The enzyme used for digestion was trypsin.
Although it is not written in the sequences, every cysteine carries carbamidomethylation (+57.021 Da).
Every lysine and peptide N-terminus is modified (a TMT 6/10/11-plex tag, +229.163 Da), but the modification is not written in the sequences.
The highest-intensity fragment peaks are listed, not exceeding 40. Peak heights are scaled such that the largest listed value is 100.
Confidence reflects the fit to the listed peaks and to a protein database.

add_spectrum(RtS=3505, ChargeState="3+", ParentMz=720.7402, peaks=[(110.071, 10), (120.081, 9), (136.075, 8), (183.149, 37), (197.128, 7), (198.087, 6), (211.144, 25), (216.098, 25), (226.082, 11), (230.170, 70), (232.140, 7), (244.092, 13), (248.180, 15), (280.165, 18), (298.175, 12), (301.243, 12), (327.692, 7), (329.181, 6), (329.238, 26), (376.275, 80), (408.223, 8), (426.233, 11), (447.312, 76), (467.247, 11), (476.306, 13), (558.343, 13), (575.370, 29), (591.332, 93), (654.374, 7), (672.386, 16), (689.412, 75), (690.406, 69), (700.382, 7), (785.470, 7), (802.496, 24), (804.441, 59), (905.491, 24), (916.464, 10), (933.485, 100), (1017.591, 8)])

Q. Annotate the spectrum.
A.
| m/z | ion |
|---|---|
| 376.275 | y1 +K |
| 447.312 | y2 +A |
| 575.370 | y3 +Q |
| 689.412 | y4 +N |
| 802.496 | y5 +I |
| 1017.591 | y7 +SQ |
| 329.238 | b1 +V |
| 476.306 | b2 +F |
| 591.332 | b3 +D |
| 690.406 | b4 +V |
| 804.441 | b5 +N |
| 933.485 | b6 +E |
| 558.343 | y3-NH3 |
| 785.470 | y5-NH3 |
| 672.386 | b4-H2O |
| 916.464 | b6-NH3 |
| 301.243 | a1 |
| 905.491 | a6 |
| 183.149 | internal PL-CO |
| 198.087 | internal SQ-H2O |
| 211.144 | internal PL |
| 216.098 | internal SQ |
| 226.082 | internal NE-H2O |
| 244.092 | internal NE |
| 280.165 | internal PLS-H2O |
| 298.175 | internal PLS |
| 329.181 | internal LSQ |
| 426.233 | internal PLSQ |
| 120.081 | imm F |
| 230.170 | intact tag |

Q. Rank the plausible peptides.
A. VFDVNEPLSQINQAK (confidence 0.99)